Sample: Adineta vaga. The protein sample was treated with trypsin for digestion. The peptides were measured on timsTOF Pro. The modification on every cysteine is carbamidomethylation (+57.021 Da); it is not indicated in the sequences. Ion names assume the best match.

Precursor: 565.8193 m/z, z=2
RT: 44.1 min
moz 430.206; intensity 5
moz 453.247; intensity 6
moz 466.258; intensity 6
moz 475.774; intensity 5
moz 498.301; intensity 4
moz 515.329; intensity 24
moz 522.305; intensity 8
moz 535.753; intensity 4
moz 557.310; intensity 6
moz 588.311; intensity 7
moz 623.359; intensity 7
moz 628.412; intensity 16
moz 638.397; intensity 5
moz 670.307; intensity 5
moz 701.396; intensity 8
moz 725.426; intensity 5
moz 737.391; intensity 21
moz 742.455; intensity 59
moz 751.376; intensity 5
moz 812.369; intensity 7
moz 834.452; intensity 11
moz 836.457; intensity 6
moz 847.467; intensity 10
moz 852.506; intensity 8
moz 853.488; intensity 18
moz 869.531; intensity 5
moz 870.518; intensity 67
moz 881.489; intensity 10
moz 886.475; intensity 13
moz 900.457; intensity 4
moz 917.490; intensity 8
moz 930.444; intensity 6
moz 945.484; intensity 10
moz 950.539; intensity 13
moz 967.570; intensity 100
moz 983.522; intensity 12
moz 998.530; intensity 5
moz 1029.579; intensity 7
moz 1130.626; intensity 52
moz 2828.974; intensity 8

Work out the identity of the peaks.
m/z 453.247: PQNI internal
m/z 475.774: y_8-NH3 2+
m/z 498.301: y_4-NH3
m/z 515.329: y_4
m/z 557.310: precursor-NH3 2+
m/z 628.412: y_5
m/z 725.426: y_6-NH3
m/z 742.455: y_6
m/z 853.488: y_7-NH3
m/z 870.518: y_7
m/z 950.539: y_8-NH3
m/z 967.570: y_8
m/z 1130.626: precursor

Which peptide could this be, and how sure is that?
YPQNINLLR (prob. 0.99)

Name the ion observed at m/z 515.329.
What appears at m/z 515.329 is y_4, namely the last 4 residues (NLLR), charge 1+.

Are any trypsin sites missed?
None were missed.